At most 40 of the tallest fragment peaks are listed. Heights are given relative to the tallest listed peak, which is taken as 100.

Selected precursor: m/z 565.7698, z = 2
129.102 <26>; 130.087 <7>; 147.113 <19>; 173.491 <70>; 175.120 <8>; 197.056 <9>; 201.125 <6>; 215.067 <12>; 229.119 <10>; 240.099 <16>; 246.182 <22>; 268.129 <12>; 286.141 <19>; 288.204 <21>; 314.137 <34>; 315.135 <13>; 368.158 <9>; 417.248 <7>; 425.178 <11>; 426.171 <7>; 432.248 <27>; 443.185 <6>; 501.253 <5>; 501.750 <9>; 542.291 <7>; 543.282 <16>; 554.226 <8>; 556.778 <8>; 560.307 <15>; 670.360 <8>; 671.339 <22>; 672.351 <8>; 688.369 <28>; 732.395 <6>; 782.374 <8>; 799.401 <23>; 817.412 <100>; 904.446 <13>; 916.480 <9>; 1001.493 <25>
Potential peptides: {"(fo)-DAVEQQGEVK": 0.90}
PTMs: formylation on the N-terminus
Molecular formula: C46H75N13O20
Calculated monoisotopic mass: 1129.5251 Da
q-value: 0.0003
From protein: Cell growth-regulating nucleolar protein (LYAR, Q9NX58)
Position in protein: 176-185
Protein's organism: Homo sapiens
Order not shown by the fragments: D1-A2, G7-E8
Peak identities:
| m/z | ion |
|---|---|
| 129.102 | y1-H2O |
| 130.087 | y1-NH3 |
| 147.113 | y1 |
| 197.056 | b2-H2O |
| 201.125 | internal VE-CO |
| 215.067 | b2 |
| 229.119 | internal VE |
| 246.182 | y2 |
| 286.141 | a3 |
| 314.137 | b3 |
| 315.135 | internal QGE |
| 432.248 | y4 |
| 443.185 | b4 |
| 542.291 | y5-H2O |
| 543.282 | y5-NH3 |
| 560.307 | y5 |
| 670.360 | y6-H2O |
| 671.339 | y6-NH3 |
| 688.369 | y6 |
| 799.401 | y7-H2O |
| 817.412 | y7 |
| 916.480 | y8 |

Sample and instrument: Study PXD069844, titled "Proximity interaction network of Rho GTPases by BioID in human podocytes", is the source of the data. The biological material was derived from Homo sapiens. Conditions of this sample: material: immortalized podocytes, streptavidin pulldown; treatment: BioID bait Rac1; genotype: wild type. The peptides result from digestion with trypsin. Mass spectrometer used: Orbitrap Fusion.